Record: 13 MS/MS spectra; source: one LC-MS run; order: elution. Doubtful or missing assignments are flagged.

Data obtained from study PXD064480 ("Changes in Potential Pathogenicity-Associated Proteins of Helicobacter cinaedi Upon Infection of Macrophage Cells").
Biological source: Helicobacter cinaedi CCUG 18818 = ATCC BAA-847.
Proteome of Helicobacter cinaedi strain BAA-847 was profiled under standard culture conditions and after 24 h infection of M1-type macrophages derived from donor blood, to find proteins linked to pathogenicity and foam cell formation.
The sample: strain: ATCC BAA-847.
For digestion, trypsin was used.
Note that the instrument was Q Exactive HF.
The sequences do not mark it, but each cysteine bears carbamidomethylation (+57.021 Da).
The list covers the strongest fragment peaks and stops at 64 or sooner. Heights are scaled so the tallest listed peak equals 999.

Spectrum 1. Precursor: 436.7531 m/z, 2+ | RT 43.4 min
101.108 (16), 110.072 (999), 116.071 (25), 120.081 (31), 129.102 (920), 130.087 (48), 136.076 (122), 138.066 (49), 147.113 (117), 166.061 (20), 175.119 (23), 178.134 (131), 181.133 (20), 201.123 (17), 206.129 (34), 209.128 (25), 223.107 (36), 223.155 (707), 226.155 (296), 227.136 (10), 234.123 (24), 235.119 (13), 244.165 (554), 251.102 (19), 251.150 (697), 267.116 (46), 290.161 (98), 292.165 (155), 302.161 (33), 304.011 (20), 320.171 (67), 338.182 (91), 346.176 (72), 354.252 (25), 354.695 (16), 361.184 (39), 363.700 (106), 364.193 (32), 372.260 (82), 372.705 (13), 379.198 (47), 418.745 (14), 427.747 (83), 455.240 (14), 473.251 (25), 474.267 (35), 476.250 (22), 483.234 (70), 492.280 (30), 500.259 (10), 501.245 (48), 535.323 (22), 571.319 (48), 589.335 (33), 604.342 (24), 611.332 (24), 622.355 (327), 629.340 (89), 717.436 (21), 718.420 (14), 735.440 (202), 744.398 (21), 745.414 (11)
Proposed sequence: no reliable match

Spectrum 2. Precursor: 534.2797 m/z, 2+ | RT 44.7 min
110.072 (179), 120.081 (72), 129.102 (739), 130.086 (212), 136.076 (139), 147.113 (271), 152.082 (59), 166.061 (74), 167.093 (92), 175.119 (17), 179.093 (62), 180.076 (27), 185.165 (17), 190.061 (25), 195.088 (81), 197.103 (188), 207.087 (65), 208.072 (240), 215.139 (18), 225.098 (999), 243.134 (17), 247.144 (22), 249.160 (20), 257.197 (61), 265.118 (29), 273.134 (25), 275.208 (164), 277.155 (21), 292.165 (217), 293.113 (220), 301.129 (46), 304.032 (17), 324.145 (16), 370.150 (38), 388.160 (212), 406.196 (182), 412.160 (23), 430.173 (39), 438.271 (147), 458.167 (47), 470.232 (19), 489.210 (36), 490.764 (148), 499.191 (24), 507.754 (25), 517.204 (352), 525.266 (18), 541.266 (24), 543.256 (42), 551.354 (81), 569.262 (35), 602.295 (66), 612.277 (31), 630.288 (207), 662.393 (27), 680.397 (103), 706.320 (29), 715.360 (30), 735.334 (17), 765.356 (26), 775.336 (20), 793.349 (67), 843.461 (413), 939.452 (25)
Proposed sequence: EYLSYHKK, probability 0.25; or EYLSHYKK, probability 0.10
Annotation (top candidate): Imm-H (110.072) | y1-H2O+ (129.102) | y1-NH3+ (130.086) | Imm-Y (136.076) | y1+ (147.113) | y2-H2O+ (257.197) | a2+ (265.118) | y2+ (275.208) | b2+ (293.113) | internal-SYH-H2O (370.150) | internal-SYH (388.160) | b3+ (406.196) | a6+ (765.356) | b6-H2O+ (775.336) | b6+ (793.349)

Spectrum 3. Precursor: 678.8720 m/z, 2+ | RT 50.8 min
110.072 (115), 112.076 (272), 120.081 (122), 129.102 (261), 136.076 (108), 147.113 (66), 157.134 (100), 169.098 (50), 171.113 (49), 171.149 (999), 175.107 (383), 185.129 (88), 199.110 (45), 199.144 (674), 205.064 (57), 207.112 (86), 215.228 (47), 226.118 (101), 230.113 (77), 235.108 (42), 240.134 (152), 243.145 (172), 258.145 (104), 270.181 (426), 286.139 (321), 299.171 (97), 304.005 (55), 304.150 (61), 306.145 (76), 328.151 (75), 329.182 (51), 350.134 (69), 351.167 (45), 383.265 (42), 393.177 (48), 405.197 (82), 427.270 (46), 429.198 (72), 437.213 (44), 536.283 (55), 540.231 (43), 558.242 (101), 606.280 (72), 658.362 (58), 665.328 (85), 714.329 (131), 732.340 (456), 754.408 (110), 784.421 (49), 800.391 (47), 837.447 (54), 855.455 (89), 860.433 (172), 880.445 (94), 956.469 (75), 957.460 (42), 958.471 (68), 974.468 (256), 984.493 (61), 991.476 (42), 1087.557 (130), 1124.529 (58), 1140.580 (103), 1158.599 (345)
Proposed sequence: no peptide assigned
Seems to contain ions of: FSDESKEVFDR, charge 2, m/z 679.82; its peaks: b2+ (235.108) | b3+ (350.134) | y3+ (437.213) | y4+ (536.283) | y5+ (665.328) | y9+ (1124.529)

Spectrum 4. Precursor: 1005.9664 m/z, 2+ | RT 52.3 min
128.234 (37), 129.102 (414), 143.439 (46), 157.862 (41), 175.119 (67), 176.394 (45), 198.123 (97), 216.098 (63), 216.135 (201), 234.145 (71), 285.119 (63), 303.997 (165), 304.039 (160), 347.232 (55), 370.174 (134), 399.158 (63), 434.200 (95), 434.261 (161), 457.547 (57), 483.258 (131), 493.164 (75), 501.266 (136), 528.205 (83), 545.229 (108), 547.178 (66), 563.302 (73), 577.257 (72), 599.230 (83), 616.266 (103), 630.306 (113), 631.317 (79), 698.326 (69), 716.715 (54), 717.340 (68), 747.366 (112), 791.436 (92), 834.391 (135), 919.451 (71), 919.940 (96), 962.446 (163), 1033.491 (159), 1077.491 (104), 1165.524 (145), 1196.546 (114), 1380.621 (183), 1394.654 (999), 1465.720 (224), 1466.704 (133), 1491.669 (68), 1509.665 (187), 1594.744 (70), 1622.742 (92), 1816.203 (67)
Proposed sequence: no peptide assigned

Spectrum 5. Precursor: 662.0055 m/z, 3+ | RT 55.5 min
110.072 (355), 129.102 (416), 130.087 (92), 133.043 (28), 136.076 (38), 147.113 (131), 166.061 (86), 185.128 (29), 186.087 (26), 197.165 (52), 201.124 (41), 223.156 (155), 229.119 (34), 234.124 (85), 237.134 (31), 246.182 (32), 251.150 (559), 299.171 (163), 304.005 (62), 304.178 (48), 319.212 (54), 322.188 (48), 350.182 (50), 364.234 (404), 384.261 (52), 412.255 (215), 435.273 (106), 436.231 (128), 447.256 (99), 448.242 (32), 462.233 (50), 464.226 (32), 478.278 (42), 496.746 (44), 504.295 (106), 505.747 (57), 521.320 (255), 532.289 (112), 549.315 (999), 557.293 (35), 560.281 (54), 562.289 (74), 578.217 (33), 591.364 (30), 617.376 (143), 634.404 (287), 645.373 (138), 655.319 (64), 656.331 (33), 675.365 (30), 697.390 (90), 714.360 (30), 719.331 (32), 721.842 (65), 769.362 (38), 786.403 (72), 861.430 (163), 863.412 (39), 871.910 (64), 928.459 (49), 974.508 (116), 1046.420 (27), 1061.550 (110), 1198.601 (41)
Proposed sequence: not identified

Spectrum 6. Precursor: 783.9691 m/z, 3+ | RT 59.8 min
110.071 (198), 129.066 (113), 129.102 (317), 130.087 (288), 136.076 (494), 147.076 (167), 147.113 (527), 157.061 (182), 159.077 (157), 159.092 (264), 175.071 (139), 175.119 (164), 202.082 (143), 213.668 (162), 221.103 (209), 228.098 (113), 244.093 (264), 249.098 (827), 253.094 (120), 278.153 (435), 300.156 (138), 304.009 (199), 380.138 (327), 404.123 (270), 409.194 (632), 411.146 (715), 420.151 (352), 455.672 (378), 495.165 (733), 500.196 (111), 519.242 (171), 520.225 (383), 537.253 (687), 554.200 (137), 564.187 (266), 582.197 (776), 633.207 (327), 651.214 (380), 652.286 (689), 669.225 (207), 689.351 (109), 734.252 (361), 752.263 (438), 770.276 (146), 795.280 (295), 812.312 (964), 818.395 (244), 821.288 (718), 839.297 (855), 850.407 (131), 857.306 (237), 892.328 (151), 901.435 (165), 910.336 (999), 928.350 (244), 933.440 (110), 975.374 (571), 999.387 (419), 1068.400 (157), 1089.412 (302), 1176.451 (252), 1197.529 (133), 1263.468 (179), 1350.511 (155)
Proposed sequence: none found

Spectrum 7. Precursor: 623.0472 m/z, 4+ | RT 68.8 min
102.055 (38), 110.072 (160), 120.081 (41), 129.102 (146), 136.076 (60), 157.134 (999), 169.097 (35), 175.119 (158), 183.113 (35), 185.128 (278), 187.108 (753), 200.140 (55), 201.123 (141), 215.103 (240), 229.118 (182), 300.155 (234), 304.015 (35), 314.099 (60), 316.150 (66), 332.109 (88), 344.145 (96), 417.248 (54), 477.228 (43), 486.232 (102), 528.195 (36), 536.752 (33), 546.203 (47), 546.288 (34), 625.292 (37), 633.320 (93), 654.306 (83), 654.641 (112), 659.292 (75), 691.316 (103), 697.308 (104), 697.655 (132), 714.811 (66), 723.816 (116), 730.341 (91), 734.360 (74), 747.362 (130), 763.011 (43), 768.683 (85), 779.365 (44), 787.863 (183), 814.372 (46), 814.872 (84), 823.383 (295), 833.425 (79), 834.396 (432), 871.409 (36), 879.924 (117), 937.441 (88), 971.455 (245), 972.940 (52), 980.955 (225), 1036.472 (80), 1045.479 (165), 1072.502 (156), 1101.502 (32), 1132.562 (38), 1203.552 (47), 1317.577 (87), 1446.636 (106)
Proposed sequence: none found

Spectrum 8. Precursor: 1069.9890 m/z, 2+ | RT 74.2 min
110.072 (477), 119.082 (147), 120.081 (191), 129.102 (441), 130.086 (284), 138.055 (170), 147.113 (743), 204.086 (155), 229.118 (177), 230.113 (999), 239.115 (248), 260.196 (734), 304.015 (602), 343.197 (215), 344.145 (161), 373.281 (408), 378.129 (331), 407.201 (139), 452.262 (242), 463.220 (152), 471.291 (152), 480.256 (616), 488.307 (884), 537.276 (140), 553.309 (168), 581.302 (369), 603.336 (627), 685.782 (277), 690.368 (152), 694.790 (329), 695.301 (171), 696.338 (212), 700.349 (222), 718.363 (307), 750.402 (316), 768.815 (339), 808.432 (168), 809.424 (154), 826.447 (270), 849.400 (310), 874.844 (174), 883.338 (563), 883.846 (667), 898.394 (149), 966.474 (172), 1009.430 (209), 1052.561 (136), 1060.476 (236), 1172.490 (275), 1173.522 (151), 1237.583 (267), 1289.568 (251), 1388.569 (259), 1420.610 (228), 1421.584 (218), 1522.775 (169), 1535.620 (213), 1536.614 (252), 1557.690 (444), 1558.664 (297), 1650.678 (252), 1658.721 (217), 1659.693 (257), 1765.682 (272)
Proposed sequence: unknown

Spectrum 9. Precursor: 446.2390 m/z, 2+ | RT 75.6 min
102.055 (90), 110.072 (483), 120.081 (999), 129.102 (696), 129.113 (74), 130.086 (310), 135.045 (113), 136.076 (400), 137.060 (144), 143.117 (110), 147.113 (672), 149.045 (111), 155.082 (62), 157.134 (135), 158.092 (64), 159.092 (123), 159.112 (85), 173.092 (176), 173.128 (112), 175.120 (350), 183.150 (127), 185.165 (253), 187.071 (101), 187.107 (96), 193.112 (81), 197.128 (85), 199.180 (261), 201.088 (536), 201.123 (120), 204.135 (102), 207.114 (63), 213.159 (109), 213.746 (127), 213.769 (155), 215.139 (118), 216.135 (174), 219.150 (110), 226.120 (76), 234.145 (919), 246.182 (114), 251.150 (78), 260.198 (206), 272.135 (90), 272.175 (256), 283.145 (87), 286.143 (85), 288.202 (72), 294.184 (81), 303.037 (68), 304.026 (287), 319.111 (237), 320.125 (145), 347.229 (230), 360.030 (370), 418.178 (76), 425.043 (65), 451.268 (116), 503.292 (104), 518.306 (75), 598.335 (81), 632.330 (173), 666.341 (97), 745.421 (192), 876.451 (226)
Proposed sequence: KMEAEKR, probability 0.60
Annotation: Imm-E (102.055) | Imm-R (129.113) | y1-NH3+ (158.092) | y1+ (175.120) | y4+ (503.292) | y5+ (632.330)

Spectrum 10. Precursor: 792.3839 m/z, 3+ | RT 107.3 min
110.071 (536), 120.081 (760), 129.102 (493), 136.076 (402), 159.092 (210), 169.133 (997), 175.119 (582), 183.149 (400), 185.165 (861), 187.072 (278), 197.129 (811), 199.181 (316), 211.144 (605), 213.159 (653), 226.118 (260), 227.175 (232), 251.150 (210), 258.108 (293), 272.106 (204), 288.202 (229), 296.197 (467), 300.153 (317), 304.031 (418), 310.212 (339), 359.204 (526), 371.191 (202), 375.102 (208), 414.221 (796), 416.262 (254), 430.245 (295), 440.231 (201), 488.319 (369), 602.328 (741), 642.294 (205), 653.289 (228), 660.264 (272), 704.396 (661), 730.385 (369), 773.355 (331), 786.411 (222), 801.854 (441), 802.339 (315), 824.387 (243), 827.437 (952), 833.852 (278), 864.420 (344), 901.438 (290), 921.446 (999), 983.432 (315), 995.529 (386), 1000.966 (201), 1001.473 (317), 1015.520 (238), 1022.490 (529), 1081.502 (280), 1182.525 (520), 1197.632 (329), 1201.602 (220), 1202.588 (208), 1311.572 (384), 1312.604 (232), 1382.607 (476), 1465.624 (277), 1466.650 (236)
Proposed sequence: unknown

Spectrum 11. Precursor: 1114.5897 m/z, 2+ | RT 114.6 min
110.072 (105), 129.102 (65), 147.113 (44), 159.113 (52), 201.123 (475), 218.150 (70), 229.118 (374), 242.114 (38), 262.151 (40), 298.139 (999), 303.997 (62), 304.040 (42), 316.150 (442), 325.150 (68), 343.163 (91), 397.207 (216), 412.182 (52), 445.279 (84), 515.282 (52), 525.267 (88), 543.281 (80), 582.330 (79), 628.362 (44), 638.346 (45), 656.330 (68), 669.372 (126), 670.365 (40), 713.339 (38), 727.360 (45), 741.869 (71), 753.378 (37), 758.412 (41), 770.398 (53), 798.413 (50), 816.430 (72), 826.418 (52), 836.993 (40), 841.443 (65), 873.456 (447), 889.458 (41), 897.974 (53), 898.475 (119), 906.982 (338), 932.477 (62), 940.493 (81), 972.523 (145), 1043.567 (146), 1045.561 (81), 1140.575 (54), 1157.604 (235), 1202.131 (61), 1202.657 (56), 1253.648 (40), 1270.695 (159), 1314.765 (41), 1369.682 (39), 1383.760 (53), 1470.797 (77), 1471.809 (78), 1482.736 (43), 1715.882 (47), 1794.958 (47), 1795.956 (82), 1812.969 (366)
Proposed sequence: unidentified

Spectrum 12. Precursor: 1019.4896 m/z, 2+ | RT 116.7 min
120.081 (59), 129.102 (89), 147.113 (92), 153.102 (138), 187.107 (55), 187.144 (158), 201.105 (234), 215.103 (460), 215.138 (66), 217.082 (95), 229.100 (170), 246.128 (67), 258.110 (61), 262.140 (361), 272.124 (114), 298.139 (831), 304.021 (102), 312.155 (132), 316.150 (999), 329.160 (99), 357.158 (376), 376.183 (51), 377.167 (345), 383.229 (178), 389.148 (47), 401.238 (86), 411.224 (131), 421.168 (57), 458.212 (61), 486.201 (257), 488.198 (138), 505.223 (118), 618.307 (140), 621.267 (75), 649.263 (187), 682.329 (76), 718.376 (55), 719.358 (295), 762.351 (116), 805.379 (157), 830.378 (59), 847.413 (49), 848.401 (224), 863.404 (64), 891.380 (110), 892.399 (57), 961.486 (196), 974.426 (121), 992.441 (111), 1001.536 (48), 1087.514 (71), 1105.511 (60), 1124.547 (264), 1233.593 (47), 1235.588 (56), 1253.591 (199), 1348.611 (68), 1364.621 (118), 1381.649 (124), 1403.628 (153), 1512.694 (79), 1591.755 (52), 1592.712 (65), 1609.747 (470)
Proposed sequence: none found

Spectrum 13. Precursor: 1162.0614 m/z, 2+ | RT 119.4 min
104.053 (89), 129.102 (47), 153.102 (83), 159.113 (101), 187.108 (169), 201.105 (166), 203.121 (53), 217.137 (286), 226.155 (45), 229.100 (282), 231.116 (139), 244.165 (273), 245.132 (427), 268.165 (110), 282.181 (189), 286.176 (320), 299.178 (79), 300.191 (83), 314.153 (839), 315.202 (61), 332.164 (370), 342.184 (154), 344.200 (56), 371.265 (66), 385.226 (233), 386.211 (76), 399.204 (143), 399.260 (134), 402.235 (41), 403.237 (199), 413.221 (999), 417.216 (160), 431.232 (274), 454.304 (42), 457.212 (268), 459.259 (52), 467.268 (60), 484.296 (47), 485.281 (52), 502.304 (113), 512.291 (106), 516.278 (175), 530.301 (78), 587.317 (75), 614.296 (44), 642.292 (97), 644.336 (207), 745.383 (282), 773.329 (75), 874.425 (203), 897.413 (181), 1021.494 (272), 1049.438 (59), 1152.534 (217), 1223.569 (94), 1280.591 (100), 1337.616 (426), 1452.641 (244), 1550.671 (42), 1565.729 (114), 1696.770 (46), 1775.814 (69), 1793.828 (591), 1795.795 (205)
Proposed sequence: none found